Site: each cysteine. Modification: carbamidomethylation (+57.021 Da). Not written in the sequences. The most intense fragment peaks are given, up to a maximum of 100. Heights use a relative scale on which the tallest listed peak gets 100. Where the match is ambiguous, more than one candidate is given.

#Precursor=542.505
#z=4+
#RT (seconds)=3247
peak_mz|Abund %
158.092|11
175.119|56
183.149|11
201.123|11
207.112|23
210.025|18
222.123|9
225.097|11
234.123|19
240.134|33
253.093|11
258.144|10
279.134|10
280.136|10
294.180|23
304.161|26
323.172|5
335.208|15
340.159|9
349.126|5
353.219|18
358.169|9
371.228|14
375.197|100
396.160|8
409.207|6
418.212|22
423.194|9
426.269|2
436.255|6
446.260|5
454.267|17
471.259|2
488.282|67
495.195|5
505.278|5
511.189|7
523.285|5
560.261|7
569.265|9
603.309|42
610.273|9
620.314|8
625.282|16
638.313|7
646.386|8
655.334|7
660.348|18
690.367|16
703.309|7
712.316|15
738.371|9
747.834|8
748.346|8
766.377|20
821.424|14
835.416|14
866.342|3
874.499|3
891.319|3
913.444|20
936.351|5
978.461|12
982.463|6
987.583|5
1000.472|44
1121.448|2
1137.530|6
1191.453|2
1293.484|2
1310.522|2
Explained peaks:
mz,ion
175.119,y(1) +R
304.161,y(2) +E
375.197,y(3) +A
488.282,y(4) +L
603.309,y(5) +D
766.377,y(6) +Y
913.444,y(7) +F
1000.472,y(8) +S
1137.530,y(9) +H
569.265,y(9)++
712.316,y(12)++ +GND
747.834,y(13)++ +A
258.144,b(2) +EK
371.228,b(3) +L
158.092,y(1)-NH3
358.169,y(3)-NH3
471.259,y(4)-NH3
982.463,y(8)-H2O
560.261,y(9)-H2O++
703.309,y(12)-H2O++
240.134,b(2)-H2O
353.219,b(3)-H2O
454.267,b(4)-H2O
655.334,b(6)-H2O
225.097,int. HS
253.093,int. DH
Likeliest peptide: EKLTSNAGNDHSFYDLAER
Estimated probability: 99%
Close rivals: none found
Modified residues: none | Chemical formula: C92H139N27O34 | Calculated mass: 2165.9978 Da | Intensity explained: 58% | From protein: Fibrinogen alpha chain (LOC106578169, A0A1S3N9Y0) | Protein positions: 112-130 | Precursor neutral mass: 2165.991 Da

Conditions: Sample organism: Salmo salar. Conditions of this sample: material: blood plasma. Digested with trypsin. Instrument for these spectra: Q Exactive.